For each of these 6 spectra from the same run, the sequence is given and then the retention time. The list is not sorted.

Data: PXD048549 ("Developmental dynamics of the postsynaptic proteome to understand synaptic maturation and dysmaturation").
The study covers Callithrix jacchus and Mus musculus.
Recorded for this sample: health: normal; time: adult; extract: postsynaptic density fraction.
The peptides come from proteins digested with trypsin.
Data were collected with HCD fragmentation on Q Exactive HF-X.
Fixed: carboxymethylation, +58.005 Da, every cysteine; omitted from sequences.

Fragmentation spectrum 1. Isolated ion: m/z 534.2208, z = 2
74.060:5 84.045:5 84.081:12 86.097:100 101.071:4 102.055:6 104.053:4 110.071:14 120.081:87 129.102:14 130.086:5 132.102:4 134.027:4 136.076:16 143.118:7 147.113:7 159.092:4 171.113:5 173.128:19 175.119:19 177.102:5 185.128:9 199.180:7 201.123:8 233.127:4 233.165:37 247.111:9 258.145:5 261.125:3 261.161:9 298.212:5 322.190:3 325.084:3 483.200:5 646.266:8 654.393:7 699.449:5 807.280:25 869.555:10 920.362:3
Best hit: FLCYFCR
Confidence: confident, 98%
Assignments: {"y(1)": 175.12, "y(3)": 483.20, "y(4)": 646.27, "y(5)": 807.28, "y(6)": 920.36, "b(2)": 261.16, "a(2)": 233.17, "int CY": 325.08, "imm. L/I": 86.10, "imm. F": 120.08, "imm. Y": 136.08}
Retention time: 205.8 min

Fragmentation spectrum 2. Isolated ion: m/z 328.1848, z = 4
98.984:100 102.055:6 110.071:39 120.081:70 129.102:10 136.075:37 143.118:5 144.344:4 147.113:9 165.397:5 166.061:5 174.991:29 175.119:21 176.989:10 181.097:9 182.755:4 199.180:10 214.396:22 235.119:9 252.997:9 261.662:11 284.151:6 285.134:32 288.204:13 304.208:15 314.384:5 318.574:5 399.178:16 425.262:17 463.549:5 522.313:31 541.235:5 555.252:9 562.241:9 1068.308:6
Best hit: FHNYILPHLR
Confidence: confident, 99%
Assignments: {"y(1)": 175.12, "y(2)": 288.20, "y(3)": 425.26, "y(4)": 522.31, "y(4)^2+": 261.66, "b(2)": 285.13, "b(3)": 399.18, "b(4)": 562.24, "int PH": 235.12, "imm. H": 110.07, "imm. F": 120.08, "imm. Y": 136.08}
Retention time: 177.1 min

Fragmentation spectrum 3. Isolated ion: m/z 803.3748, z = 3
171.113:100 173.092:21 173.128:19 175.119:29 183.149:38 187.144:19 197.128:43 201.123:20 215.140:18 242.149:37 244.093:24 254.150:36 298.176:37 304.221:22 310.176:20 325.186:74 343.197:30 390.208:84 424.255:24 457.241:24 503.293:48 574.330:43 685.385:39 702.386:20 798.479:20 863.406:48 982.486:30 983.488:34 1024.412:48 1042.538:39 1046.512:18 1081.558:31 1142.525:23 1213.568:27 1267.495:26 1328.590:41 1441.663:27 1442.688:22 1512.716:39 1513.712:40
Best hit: KTLDQVLEDVDQCCQALSQR
Confidence: confident, 99%
Assignments: {"y(1)": 175.12, "y(3)": 390.21, "y(4)": 503.29, "y(5)": 574.33, "y(6)": 702.39, "y(7)": 863.41, "y(8)": 1024.41, "y(10)": 1267.50, "b(6)": 685.39, "b(6)^2+": 343.20, "b(7)": 798.48, "b(9)": 1042.54}
Likely co-fragmented peptide: AVATVGPISVAIDAGHESFQFYK, 3+, precursor 803.08. Ions: b(2) 171.11, b(3) 242.15, y(2) 310.18, y(3) 457.24, y(9) 1142.53, y(10) 1213.57, y(11) 1328.59, y(12) 1441.66, y(13) 1512.72
Retention time: 220.7 min

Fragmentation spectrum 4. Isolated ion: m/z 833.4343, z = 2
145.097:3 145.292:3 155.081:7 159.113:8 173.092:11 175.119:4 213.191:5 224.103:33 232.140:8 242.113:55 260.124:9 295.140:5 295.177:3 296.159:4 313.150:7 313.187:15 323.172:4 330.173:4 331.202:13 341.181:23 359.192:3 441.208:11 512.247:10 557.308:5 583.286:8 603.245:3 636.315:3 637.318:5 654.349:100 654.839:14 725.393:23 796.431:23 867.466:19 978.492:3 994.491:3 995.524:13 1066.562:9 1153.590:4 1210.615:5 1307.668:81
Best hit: ATSVPGSAQAAAPPEVGR
Confidence: confident, 99%
Assignments: {"y(1)": 175.12, "y(2)": 232.14, "y(5)": 557.31, "y(6)": 654.35, "y(7)": 725.39, "y(8)": 796.43, "y(9)": 867.47, "y(10)": 995.52, "y(11)": 1066.56, "y(12)": 1153.59, "y(13)": 1210.62, "y(14)": 1307.67, "b(2)": 173.09, "b(3)": 260.12, "b(4)": 359.19, "y(10)-17": 978.49, "b(2)-18": 155.08, "b(3)-18": 242.11, "b(4)-18": 341.18, "b(12)-18": 994.49, "a(2)": 145.10, "int PGSA": 313.15, "int PGSAQ": 441.21, "int PGSAQA": 512.25}
Retention time: 151.4 min

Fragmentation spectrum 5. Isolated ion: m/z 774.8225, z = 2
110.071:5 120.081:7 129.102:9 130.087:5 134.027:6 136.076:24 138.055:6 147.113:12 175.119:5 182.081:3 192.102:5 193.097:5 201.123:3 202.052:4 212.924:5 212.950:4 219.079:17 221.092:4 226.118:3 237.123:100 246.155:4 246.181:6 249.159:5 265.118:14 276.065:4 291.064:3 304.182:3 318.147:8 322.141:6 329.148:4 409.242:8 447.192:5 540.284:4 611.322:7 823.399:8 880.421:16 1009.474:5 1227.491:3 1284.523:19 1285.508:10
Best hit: TYGGCEGPDAMYVK
Confidence: confident, 99%
Assignments: {"y(1)": 147.11, "y(2)": 246.18, "y(3)": 409.24, "y(4)": 540.28, "y(5)": 611.32, "y(7)": 823.40, "y(8)": 880.42, "y(9)": 1009.47, "y(11)": 1227.49, "y(12)": 1284.52, "b(2)": 265.12, "b(3)": 322.14, "y(1)-18": 129.10, "y(1)-17": 130.09, "a(2)": 237.12, "int YG-28": 193.10, "int YG": 221.09, "int GGC": 276.07, "int CE": 291.06, "imm. Y": 136.08}
Retention time: 171.9 min

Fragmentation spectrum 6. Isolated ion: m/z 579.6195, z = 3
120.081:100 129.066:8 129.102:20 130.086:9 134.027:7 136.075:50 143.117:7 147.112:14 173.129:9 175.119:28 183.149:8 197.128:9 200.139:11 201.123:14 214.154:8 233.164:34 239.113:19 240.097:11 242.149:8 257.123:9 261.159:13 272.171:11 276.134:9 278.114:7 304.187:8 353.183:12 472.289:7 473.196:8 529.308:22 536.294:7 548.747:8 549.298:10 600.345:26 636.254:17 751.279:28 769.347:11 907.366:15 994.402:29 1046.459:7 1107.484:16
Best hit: LFQQILSGVDYCHR
Confidence: confident, 99%
Assignments: {"y(1)": 175.12, "y(3)": 473.20, "y(4)": 636.25, "y(5)": 751.28, "y(7)": 907.37, "y(8)": 994.40, "y(9)": 1107.48, "b(2)": 261.16, "a(2)": 233.16, "int LS-28": 173.13, "int LS": 201.12, "int QI-28": 214.15, "int QI": 242.15, "int QQ": 257.12, "int FQ": 276.13, "imm. F": 120.08, "imm. Y": 136.08}
Retention time: 207.4 min